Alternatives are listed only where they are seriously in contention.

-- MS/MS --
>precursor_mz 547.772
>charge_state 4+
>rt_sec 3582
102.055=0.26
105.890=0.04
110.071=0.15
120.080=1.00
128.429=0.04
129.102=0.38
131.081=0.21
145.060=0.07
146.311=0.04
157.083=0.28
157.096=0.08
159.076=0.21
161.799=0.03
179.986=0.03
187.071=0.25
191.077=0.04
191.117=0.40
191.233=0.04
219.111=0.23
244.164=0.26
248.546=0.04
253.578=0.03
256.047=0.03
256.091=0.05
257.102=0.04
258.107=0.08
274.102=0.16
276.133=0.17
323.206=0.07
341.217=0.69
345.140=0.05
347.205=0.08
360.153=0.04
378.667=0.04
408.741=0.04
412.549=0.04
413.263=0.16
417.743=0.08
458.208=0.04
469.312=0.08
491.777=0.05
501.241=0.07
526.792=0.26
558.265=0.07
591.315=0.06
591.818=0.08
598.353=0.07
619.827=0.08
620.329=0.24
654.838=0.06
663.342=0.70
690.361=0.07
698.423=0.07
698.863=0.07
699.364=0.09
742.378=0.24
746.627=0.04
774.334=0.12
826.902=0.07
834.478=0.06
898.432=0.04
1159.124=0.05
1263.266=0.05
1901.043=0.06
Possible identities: {"FAGVGSGESASGEAFHVEKPPK": "secure, 99%"}
Modified residues: none | Chemical formula: C97H146N26O32 | Calculated mass: 2187.0596 Da | Bonds covered: 13 of 21 | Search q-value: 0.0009 | From protein: Alpha-2-HS-glycoprotein (AHSG, A0A5F5Q0V8) | Residues: 316-337 | Neutral mass: 2187.059 Da | Specificity: one end was not made by the enzyme | Order not shown by the fragments: F1-A2, V4-E8, A14-F15, H16-V17, P21-K22
Peak annotations: 102.055 (immonium E); 110.071 (immonium H); 120.080 (immonium F); 129.102 (y1-18); 131.081 (internal-SA-28); 145.060 (internal-GS); 157.096 (internal-GV); 159.076 (internal-SA); 187.071 (internal-GE); 191.117 (a2); 219.111 (b2); 244.164 (y2); 256.091 (internal-SGE-18); 258.107 (internal-GEA); 274.102 (internal-SGE); 276.133 (b3); 323.206 (y3-18); 341.217 (y3); 345.140 (internal-GESA); 408.741 (y7-18^2); 417.743 (y7^2); 469.312 (y4); 501.241 (b6-18); 526.792 (y9^2); 558.265 (b7-18); 591.315 (y10^2); 591.818 (y10^2 iso1); 598.353 (y5); 619.827 (y11^2); 663.342 (y12^2); 698.863 (y13^2); 699.364 (y13^2 iso1); 742.378 (y14^2); 774.334 (b9-18); 826.902 (y16-17^2); 834.478 (y7); 898.432 (y18-18^2)

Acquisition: Species sampled: Equus caballus. The sample: material: pregnant mare serum gonadotropin product; product: company D. The enzyme used for digestion was trypsin. Measurements were performed with Q Exactive as the instrument.